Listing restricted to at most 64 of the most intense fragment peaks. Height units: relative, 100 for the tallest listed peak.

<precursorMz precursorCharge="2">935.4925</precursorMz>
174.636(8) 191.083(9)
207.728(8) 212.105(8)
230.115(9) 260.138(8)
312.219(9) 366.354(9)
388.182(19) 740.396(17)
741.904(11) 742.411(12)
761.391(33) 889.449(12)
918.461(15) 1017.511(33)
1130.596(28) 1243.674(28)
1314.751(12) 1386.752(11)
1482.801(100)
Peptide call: SAQTPAALIQQGTTAQQR (prob. 90%)
Chemical formula: C77H132N26O28; Theoretical neutral mass: 1868.9704 Da; Share of listed intensity explained: 78%; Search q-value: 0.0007; Protein's organism: Pseudomonas aeruginosa; Measured neutral mass: 1868.970 Da; Order not shown by the fragments: S1-T4, P5-A7, G12-R18
Marked peaks:
212.105 → internal QT-H2O
230.115 → internal QT
388.182 → b4
740.396 → b8
741.904 → y14++
742.411 → y14++ iso1
761.391 → y7
889.449 → y8
1017.511 → y9
1130.596 → y10
1243.674 → y11
1482.801 → y14

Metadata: Biological source: Pseudomonas aeruginosa BWHPSA046. Recorded for this sample: strain: PAO1; material: total cell lysate; extract: streptavidin enrichment of desthiobiotin-clicked proteins. The protease used was trypsin. MS used: Q Exactive Plus. The peak lists were processed by MaxQuant, which moves fragments of known charge to their 1+ m/z.